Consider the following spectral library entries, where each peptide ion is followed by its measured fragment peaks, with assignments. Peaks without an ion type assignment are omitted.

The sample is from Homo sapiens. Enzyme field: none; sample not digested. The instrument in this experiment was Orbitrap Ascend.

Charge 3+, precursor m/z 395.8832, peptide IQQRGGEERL
225.124:0.013 <b2-NH3>
242.150:0.013 <b2>
271.177:0.014 <y2-NH3>
285.167:0.012 <int(QR)>
288.203:0.032 <y2>
417.246:0.095 <y3>
463.744:0.025 <y8-H2O++>
527.774:0.077 <b9++>
603.312:0.012 <y5>
660.332:0.065 <y6>
799.408:0.020 <y7-NH3>
816.431:0.028 <y7>
927.464:0.058 <y8-NH3>
944.491:0.446 <y8>
1037.513:0.091 <b9-NH3>
1054.537:0.027 <b9>
1055.524:0.429 <y9-NH3>
1072.550:1.000 <y9>
Assignment confidence: very strong, 99%

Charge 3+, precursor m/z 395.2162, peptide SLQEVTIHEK
110.072:0.099 <imm H>
130.086:0.073 <y1-NH3>
147.113:0.063 <y1>
173.129:1.000 <a2>
183.113:0.053 <b2-H2O>
201.123:0.108 <b2>
207.112:0.024 <y3++>
230.113:0.038 <int(QE-CO)>
240.098:0.052 <int(QE-H2O)>
258.109:0.028 <int(QE)>
258.146:0.113 <y2-H2O>
267.109:0.096 <int(HE)>
276.156:0.070 <y2>
312.155:0.043 <b3-NH3>
314.177:0.078 <y5++>
352.199:0.052 <int(TIH)>
413.214:0.365 <y3>
419.227:0.079 <y7-H2O++>
441.196:0.046 <b4-NH3>
451.268:0.036 <int(VTIH)>
483.751:0.054 <y8-NH3++>
526.298:0.153 <y4>
609.335:0.038 <y5-H2O>
627.347:0.397 <y5>
726.415:0.242 <y6>
965.506:0.655 <y8-H2O>
Assignment confidence: very strong, 99%

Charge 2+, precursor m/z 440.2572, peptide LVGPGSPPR
175.119:0.050 <y1>
185.165:0.310 <a2>
212.103:0.073 <int(GPG)>
213.160:0.074 <b2>
254.161:0.043 <y2-H2O>
325.176:0.066 <y7-H2O++>
334.181:0.073 <y7++>
369.224:0.197 <y3>
513.277:0.235 <y5>
610.331:0.388 <y6>
667.353:1.000 <y7>
Assignment confidence: very strong, 99%